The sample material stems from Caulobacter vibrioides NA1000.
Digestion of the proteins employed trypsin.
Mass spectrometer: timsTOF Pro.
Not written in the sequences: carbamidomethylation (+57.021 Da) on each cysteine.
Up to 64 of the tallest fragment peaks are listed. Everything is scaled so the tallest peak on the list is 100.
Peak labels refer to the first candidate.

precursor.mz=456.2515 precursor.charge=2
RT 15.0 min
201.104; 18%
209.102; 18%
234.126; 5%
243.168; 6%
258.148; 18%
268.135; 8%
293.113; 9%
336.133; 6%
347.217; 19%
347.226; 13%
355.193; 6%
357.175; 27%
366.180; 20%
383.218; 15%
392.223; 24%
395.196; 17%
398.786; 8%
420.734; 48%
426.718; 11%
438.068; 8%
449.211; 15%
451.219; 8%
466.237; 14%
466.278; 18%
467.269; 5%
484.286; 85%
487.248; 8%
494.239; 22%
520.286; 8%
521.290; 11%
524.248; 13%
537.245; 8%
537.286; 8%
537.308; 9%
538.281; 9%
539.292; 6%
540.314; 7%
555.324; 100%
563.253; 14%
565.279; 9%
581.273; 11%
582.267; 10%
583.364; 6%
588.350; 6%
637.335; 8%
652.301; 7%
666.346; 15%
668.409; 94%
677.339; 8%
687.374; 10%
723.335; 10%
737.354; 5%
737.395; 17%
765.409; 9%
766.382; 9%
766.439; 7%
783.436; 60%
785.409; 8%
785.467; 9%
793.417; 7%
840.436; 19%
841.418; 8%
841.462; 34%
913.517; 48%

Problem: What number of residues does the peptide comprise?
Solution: A total of 9 residues.

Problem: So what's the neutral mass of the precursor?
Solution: The m/z less the proton mass (1.00728), all multiplied by 2, is 910.488 Da.

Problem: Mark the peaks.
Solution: 347.226 -> y3 +SLK, 484.286 -> y4 +H, 555.324 -> y5 +A, 668.409 -> y6 +L, 783.436 -> y7 +D, 392.223 -> y7++, 420.734 -> y8++ +G, 357.175 -> b4, 565.279 -> b6 +AH, 652.301 -> b7 +S, 243.168 -> y2-NH3, 466.278 -> y4-H2O, 467.269 -> y4-NH3, 537.308 -> y5-H2O, 383.218 -> y7-H2O++, 209.102 -> int AH

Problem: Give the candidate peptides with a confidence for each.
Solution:
  AGDLAHSLK (99%)

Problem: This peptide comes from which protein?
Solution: histidine kinase (CCNA_01363, A0A0H3C7R0), residues 242 to 250.

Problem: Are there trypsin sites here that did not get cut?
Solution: No missed cleavages.

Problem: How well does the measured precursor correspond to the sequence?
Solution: Error in ppm: +1.3 (calculated m/z 456.2509).

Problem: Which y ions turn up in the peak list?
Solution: y3, y4, y5, y6, y7 and y8.